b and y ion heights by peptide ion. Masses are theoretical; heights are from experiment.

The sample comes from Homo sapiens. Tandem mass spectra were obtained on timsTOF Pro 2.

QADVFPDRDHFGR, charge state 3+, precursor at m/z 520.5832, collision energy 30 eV
peak 394.202 / 100 y6^2
peak 500.241 / 97 y8^2
peak 680.823 / 96 y11^2
peak 623.310 / 81 y10^2
peak 573.776 / 69 y9^2
peak 787.396 / 51 y6
peak 516.268 / 48 y4
peak 315.130 / 41 b3
peak 716.342 / 39 y12^2
peak 631.295 / 28 y5
peak 379.209 / 11 y3
peak 999.476 / 7 y8

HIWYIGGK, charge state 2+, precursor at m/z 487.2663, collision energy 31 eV
peak 723.382 / 100 y6
peak 437.230 / 91 b3
peak 600.293 / 69 b4
peak 827.420 / 65 b7
peak 374.240 / 57 y4
peak 836.466 / 54 y7
peak 713.377 / 52 b5
peak 770.398 / 43 b6
peak 537.303 / 42 y5
peak 261.156 / 30 y3

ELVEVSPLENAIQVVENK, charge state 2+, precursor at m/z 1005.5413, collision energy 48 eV
peak 243.134 / 100 b2
peak 471.245 / 76 b4
peak 390.198 / 58 y3
peak 570.313 / 46 b5
peak 996.525 / 42 b9
peak 1353.737 / 41 y12
peak 1422.747 / 35 b13
peak 1181.605 / 33 b11
peak 829.478 / 31 y7
peak 657.345 / 30 b6
peak 342.202 / 26 b3
peak 489.267 / 22 y4
peak 716.394 / 18 y6
peak 1014.558 / 15 y9
peak 1440.769 / 6 y13

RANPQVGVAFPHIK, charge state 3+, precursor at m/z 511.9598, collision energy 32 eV
peak 641.377 / 100 y5
peak 723.390 / 94 b7
peak 494.309 / 93 y4
peak 569.312 / 73 b11^2
peak 567.300 / 69 b5
peak 220.124 / 65 b4^2
peak 893.495 / 58 b9
peak 284.154 / 54 b5^2
peak 712.414 / 53 y6
peak 397.256 / 48 y3
peak 342.188 / 47 b3
peak 967.572 / 45 y9
peak 689.385 / 36 y13^2
peak 811.482 / 35 y7
peak 822.458 / 35 b8
peak 439.241 / 28 b4
peak 666.368 / 20 b6
peak 868.504 / 17 y8
peak 1040.564 / 17 b10